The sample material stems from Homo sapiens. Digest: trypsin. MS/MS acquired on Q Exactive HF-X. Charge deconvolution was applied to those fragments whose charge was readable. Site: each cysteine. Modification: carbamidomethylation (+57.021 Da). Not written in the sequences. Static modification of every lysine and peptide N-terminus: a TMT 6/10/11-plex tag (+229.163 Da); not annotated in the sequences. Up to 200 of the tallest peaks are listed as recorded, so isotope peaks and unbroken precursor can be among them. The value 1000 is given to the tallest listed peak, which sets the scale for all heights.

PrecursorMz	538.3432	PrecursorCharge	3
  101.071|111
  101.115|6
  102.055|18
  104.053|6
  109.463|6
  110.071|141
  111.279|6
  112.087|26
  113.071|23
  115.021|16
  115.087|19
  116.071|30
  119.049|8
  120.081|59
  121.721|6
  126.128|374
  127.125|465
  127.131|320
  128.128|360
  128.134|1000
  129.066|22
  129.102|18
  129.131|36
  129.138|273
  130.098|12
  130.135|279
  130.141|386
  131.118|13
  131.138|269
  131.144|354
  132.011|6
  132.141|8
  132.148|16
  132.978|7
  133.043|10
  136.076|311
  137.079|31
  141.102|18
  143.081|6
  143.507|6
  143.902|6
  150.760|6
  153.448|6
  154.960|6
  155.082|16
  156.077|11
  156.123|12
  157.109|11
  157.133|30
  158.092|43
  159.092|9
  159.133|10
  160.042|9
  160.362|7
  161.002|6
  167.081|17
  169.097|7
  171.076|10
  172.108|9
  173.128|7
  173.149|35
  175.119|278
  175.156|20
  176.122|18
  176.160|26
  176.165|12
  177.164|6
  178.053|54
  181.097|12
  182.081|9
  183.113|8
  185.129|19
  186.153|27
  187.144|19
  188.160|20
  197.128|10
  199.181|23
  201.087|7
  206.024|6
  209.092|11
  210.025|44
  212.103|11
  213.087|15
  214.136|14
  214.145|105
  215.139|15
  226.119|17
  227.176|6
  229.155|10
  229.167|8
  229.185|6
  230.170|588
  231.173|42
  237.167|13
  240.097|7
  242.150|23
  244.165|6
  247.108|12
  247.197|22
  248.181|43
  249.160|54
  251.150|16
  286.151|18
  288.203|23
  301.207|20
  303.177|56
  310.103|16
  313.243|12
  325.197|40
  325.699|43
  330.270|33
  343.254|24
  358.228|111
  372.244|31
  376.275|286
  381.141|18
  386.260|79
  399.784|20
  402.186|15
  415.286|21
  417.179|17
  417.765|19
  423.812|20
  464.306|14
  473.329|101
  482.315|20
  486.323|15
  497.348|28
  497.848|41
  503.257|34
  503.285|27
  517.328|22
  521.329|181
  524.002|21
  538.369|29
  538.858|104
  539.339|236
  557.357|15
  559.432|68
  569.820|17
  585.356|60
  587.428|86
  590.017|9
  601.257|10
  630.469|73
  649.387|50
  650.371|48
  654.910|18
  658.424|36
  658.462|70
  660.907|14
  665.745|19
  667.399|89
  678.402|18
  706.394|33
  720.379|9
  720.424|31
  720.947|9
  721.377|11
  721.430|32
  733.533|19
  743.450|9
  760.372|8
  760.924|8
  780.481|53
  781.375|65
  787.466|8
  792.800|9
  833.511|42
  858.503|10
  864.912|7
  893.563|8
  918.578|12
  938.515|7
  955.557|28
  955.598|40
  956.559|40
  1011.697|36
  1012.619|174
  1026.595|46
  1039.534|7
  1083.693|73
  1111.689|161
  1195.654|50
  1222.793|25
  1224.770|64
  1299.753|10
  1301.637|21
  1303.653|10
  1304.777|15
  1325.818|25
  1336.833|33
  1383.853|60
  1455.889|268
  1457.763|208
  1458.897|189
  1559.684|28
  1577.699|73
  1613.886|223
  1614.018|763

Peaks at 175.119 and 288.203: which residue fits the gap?
The difference is 113.084, which corresponds to leucine or isoleucine (L/I), residue mass 113.084.

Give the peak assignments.
y1 +R = 175.12, y2 +L = 288.20, y5²⁺ +VLT = 301.21, y6 +G = 658.42, y7 +E = 787.47, y8 +A = 858.50, y9 +P = 955.56, y10 +A = 1026.60, b1 +K = 587.43, b2 +A = 658.46, b5 +PAE = 955.60, b6 +G = 1012.62, b7 +V = 1111.69, b8 +L = 1224.77, b9 +T = 1325.82, y1-H2O = 157.11, y1-NH3 = 158.09, a1 = 559.43, a2 = 630.47, a7 = 1083.69, imm. E = 102.06, imm. R-NH3 = 112.09, whole tag = 230.17, reporter = 126.13, reporter = 127.13, reporter = 127.13, reporter = 128.13, reporter = 128.13, reporter = 129.13, reporter = 129.14, reporter = 130.14, reporter = 130.14, reporter = 131.14, reporter = 131.14, reporter+i = 132.14, reporter+i = 132.15, y1+i = 176.12, whole tag+i = 231.17

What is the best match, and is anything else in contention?
KAPAEGVLTLR
Confidence: very high, 99%

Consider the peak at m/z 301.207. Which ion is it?
m/z: 301.207 | Ion: y5²⁺ | Description: the last 5 residues (VLTLR), charge 2+

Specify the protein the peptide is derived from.
Epidermal growth factor receptor kinase substrate 8-like protein 2 (EPS8L2, Q9H6S3), residues 295 to 305.

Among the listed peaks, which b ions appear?
b1, b2, b5, b6, b7, b8 and b9.

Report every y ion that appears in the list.
y1, y2, y5, y6, y7, y8, y9 and y10.